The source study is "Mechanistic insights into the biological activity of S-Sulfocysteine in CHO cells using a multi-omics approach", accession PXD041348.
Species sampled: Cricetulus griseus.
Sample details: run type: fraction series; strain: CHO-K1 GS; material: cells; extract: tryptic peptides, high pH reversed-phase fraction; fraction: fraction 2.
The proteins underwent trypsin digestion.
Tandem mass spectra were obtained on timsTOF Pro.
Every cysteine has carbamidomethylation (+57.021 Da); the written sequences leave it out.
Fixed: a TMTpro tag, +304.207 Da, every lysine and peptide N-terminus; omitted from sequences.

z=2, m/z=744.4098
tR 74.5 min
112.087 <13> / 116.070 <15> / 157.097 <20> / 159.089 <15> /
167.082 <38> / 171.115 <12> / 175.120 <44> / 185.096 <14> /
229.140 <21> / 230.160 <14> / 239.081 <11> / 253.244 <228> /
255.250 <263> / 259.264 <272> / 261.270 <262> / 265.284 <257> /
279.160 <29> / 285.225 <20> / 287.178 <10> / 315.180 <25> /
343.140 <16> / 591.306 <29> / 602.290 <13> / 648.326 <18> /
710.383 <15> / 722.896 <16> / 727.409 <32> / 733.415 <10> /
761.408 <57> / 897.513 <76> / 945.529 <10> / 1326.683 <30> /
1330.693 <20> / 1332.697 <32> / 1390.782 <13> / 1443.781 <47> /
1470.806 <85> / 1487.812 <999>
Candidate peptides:
1) NGDGLPSAVTPR 90%
Mods: only the fixed ones
Chemical formula: C57[13C]7H107N17[15N]2O21
Calculated mass: 1486.8064 Da
Precursor error: -0.9 ppm
Backbone bonds with an ion: 4 of 11
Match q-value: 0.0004
Precursor neutral mass: 1486.805 Da
Interpreted peaks:
112.087  immonium R-NH3
175.120  y1
591.306  b3
648.326  b4
710.383  y7-NH3
727.409  y7
733.415  a5
761.408  b5
897.513  y9
1487.812  prec